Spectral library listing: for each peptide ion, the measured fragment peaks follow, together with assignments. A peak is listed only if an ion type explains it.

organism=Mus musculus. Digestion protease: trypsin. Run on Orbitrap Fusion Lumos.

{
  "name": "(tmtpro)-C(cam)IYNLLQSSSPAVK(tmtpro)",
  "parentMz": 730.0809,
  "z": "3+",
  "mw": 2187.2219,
  "peaks": [[136.075, 17, "imm. Y"], [141.102, 6, "internal-PA-CO"], [169.097, 9, "internal-PA"], [198.087, 3, "internal-QS-H2O"], [216.098, 2, "internal-QS"], [242.150, 4, "internal-LQ"], [256.129, 4, "internal-SPA"], [278.113, 10, "internal-YN"], [305.214, 9, "tag ion"], [359.742, 8, "y4++"], [391.197, 3, "internal-IYN"], [451.319, 69, "y1+"], [465.244, 23, "b1+"], [550.334, 6, "a2+"], [550.388, 30, "y2+"], [578.328, 47, "b2+"], [621.425, 18, "y3+"], [713.396, 4, "a3+"], [718.477, 54, "y4+"], [741.391, 32, "b3+"], [805.509, 12, "y5+"], [827.440, 8, "a4+"], [855.433, 100, "b4+"], [892.540, 3, "y6+"], [940.523, 9, "a5+"], [968.518, 82, "b5+"], [979.572, 7, "y7+"], [1081.601, 25, "b6+"]]
}
Confidence in the match: 99%

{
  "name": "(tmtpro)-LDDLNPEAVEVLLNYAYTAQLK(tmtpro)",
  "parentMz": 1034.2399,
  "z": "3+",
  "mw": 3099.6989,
  "peaks": [[136.075, 3, "imm. Y"], [171.112, 3, "internal-AV"], [199.107, 4, "internal-PE-CO"], [201.122, 3, "internal-DL-CO"], [213.159, 1, "internal-VL"], [227.102, 17, "internal-PE"], [228.133, 2, "internal-LN"], [229.118, 5, "internal-DL"], [250.118, 2, "internal-NY-CO"], [278.112, 2, "internal-NY"], [298.140, 24, "internal-PEA"], [305.214, 5, "tag ion"], [349.149, 2, "internal-NYA"], [391.197, 1, "internal-LNY"], [397.208, 3, "internal-PEAV"], [412.182, 1, "internal-NPEA"], [418.298, 4, "b1+"], [451.319, 22, "y1+"], [526.249, 8, "internal-PEAVE"], [533.324, 3, "b2+"], [564.403, 12, "y2+"], [648.351, 15, "b3+"], [675.435, 4, "y3-NH3+"], [692.461, 7, "y3+"], [761.434, 14, "b4+"], [763.497, 7, "y4+"], [847.477, 2, "a5+"], [858.452, 3, "b5-NH3+"], [864.546, 7, "y5+"], [875.477, 100, "b5+"], [972.531, 5, "b6+"], [1027.608, 7, "y6+"], [1084.546, 8, "b7-NH3+"], [1098.644, 4, "y7+"], [1101.573, 24, "b7+"], [1155.586, 6, "b8-NH3+"], [1172.608, 35, "b8+"], [1271.677, 14, "b9+"], [1375.748, 1, "y9+"], [1400.717, 5, "b10+"], [1499.783, 2, "b11+"]]
}
Confidence in the match: 99%

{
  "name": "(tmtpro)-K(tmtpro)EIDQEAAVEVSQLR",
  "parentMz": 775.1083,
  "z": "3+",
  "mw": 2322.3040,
  "peaks": [[158.092, 11, "y1-NH3+"], [175.118, 40, "y1+"], [216.097, 11, "internal-SQ"], [229.117, 8, "internal-ID"], [271.176, 13, "y2-NH3+"], [288.202, 6, "y2+"], [305.214, 20, "tag ion"], [416.260, 7, "y3+"], [433.782, 15, "b2++"], [503.293, 8, "y4+"], [602.361, 33, "y5+"], [611.868, 10, "b5++"], [731.404, 20, "y6+"], [796.958, 7, "b9++"], [830.473, 19, "y7+"], [901.509, 25, "y8+"], [972.545, 43, "y9+"], [1094.669, 34, "b4+"], [1101.587, 19, "y10+"], [1211.634, 11, "y11-H2O+"], [1212.621, 33, "y11-NH3+"], [1229.646, 100, "y11+"], [1344.673, 30, "y12+"], [1351.766, 36, "b6+"], [1422.805, 24, "b7+"], [1457.756, 13, "y13+"], [1493.844, 31, "b8+"], [1586.797, 18, "y14+"], [2323.308, 28, "p+"]]
}
Confidence in the match: 99%